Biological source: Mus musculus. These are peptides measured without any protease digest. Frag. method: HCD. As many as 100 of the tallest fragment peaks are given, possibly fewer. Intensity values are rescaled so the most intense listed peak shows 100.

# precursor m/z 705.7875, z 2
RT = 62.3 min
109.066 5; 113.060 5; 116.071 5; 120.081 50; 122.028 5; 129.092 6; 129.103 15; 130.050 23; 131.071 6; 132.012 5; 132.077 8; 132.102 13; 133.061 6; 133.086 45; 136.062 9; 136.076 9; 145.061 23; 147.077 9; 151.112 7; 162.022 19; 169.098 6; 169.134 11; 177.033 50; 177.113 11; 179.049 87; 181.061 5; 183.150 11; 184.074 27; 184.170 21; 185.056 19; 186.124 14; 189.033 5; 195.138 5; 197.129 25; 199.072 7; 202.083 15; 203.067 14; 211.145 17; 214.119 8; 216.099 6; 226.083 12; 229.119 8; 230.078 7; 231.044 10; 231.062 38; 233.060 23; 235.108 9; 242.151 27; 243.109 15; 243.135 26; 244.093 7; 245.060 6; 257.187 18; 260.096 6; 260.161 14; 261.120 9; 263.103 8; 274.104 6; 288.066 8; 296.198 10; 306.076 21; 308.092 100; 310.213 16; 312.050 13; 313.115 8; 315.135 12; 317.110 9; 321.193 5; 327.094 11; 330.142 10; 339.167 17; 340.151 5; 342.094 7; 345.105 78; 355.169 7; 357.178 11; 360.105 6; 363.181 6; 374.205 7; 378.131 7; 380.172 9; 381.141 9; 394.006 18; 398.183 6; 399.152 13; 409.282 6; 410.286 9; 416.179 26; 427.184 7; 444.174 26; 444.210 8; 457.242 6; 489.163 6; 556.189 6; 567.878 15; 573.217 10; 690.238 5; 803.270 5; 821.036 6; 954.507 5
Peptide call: DDNVEDDFSNQL
P(correct): 0.99
Other candidates: -
Precursor mass error: +1.5 ppm | Matched intensity: 28% | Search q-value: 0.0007 | Residues the ladder does not order: F8-S9
Assigned peaks: 132.102: y_1, 260.161: y_2, 374.205: y_3, 231.062: b_2, 345.105: b_3, 444.174: b_4, 573.217: b_5, 803.270: b_7, 242.151: y_2-H2O, 243.135: y_2-NH3, 357.178: y_3-NH3, 444.210: y_4-NH3, 327.094: b_3-H2O, 556.189: b_5-NH3, 203.067: a_2, 317.110: a_3, 416.179: a_4, 330.142: internal SNQ, 342.094: internal EDD-H2O, 360.105: internal EDD, 378.131: internal DDF, 120.081: immonium F